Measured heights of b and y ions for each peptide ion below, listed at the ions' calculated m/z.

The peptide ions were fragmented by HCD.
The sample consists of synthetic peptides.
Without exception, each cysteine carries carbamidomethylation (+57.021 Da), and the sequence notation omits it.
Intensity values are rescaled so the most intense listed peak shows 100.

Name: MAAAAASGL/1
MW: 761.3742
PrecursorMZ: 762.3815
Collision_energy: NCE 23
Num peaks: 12
203.08 1 b2
274.12 8 b3
276.16 5 y3
345.16 23 b4
347.19 7 y4
416.20 69 b5
418.23 23 y5
487.23 100 b6
489.27 18 y6
560.30 14 y7
574.27 57 b7
631.29 33 b8

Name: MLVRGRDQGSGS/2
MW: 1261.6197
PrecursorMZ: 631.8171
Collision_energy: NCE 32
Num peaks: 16
106.05 4 y1
163.07 12 y2
245.13 28 b2
344.20 3 b3
357.22 5 b6 2+
414.73 100 b7 2+
435.18 14 y5
478.76 8 b8 2+
500.30 13 b4
507.27 7 b9 2+
509.75 5 y10 2+
550.79 9 b10 2+
566.30 7 y11 2+
579.30 17 b11 2+
763.33 32 y8
828.45 18 b7

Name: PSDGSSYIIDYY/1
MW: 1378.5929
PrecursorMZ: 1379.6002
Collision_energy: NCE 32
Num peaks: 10
185.09 12 b2
300.12 58 b3
345.14 6 y2
357.14 39 b4
444.17 52 b5
531.20 28 b6
694.27 100 b7
807.35 66 b8
920.44 20 b9
1035.46 27 b10

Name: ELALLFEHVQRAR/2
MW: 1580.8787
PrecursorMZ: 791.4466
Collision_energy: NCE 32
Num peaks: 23
175.12 59 y1
243.13 38 b2
246.16 14 y2
314.17 100 b3
383.73 63 y6 2+
402.26 12 y3
427.26 41 b4
448.25 9 y7 2+
540.34 15 b5
578.32 25 y9 2+
629.38 11 y5
634.86 19 y10 2+
670.38 28 y11 2+
704.39 12 b12 2+
726.93 57 y12 2+
766.44 48 y6
895.49 14 y7
953.51 12 b8
1042.55 36 y8
1155.64 17 y9
1180.64 8 b10
1336.74 15 b11
1407.77 14 b12

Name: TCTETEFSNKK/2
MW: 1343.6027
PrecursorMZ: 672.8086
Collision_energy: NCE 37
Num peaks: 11
147.11 25 y1
262.09 95 b2
275.21 28 y2
363.13 9 b3
389.25 28 y3
476.28 51 y4
623.35 50 y5
752.39 28 y6
853.44 66 y7
982.48 41 y8
1083.53 100 y9